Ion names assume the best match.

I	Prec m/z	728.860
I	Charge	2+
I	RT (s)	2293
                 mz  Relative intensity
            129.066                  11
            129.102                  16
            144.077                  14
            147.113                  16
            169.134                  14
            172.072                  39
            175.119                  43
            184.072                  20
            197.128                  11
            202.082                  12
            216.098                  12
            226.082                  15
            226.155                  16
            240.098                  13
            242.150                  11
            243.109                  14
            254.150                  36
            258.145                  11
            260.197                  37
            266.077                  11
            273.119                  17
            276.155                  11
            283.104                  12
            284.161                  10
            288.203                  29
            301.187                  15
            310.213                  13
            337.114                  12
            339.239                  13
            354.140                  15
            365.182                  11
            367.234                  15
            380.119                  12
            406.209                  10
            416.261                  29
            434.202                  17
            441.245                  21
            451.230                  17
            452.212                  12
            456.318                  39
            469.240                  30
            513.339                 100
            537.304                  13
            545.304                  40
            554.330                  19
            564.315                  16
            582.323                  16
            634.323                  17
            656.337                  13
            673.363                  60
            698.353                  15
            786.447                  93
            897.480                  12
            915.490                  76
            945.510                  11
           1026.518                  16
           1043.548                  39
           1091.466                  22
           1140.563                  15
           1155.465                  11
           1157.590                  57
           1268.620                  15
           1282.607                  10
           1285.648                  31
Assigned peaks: 175.119 y1+ +R, 288.203 y2+ +L, 416.261 y3+ +Q, 545.304 y4+ +E, 673.363 y5+ +Q, 786.447 y6+ +L, 915.490 y7+ +E, 1043.548 y8+ +Q, 1157.590 y9+ +N, 1285.648 y10+ +Q, 172.072 b1+ +[Carbamyl]-Q, 1282.607 b10+, 656.337 y5-NH3+, 897.480 y7-H2O+, 1026.518 y8-NH3+, 1140.563 y9-NH3+, 1268.620 y10-NH3+, 634.323 y10-H2O++, 283.104 b2-NH3+, 144.077 a1+, 242.150 internal LQ, 243.109 internal QN
Candidates, best first:
1. [Carbamyl]-QQNQELQEQLR	very high
Mods: carbamylation on the N-terminus
Calculated mass: 1455.7066 Da
Bonds covered: 10 of 10
Source protein: Nuclear mitotic apparatus protein 1 (NUMA1, Q14980)
Taxon: Homo sapiens
Measured neutral mass: 1455.705 Da
Residues the ladder does not order: none

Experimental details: The analysed material came from Homo sapiens. Conditions of this sample: clinical group: histologically normal; time: adult; material: CD4+ T cells; extract: basic reversed-phase peptide fractionation; method: basic reversed-phase fractionation, LTQ Orbitrap Elite; fraction: 07. Proteolysis: trypsin. Ion dissociation was performed by HCD.